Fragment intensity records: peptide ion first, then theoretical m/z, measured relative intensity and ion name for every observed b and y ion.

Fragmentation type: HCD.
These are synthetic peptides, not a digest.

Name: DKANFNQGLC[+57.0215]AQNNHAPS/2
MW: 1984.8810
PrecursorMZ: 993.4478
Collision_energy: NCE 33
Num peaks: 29
203.10 822 y2
244.13 408 b2
274.14 281 y3
315.17 499 b3
411.20 225 y4
429.21 344 b4
525.24 87 y5
576.28 429 b5
639.28 200 y6
674.31 62 b12++
690.32 230 b6
731.33 86 b13++
767.34 121 y7
788.35 92 b14++
818.38 311 b7
838.38 281 y8
856.88 999 b15++
875.40 238 b8
892.40 620 b16++
940.93 86 b17++
988.48 246 b9
998.41 279 y9
1111.49 86 y10
1148.52 86 b10
1168.52 444 y11
1219.55 142 b11
1347.61 64 b12
1410.62 121 y13
1461.65 68 b13

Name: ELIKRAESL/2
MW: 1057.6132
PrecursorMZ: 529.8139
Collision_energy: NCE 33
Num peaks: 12
132.10 331 y1
219.13 533 y2
243.13 455 b2
352.21 116 y6++
408.75 367 y7++
420.75 117 b7++
464.27 360 b8++
465.29 236 y8++
575.31 315 y5
703.41 999 y6
816.49 985 y7
927.53 64 b8

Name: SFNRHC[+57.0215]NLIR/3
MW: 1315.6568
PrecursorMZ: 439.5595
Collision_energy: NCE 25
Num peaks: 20
175.12 77 y1
235.11 65 b2
253.13 17 b4++
288.20 54 y2
321.66 113 b5++
338.18 68 y5++
401.29 77 y3
401.67 86 b6++
406.71 48 y6++
458.70 105 b7++
484.76 67 y7++
505.25 42 b4
515.24 70 b8++
515.33 158 y4
541.79 999 y8++
571.78 10 b9++
615.32 153 y9++
642.31 86 b5
675.36 162 y5
812.42 21 y6

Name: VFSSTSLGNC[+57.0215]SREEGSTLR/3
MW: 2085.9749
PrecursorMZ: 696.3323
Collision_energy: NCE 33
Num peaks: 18
175.12 67 y1
247.14 194 b2
288.20 9 y2
334.18 39 b3
474.25 9 y8++
517.76 16 y9++
533.30 53 y5
597.78 13 y10++
654.80 31 y11++
662.35 26 y6
683.31 272 y12++
739.85 134 y13++
783.37 288 y14++
791.39 15 y7
833.89 207 y15++
877.41 264 y16++
920.93 999 y17++
994.46 125 y18++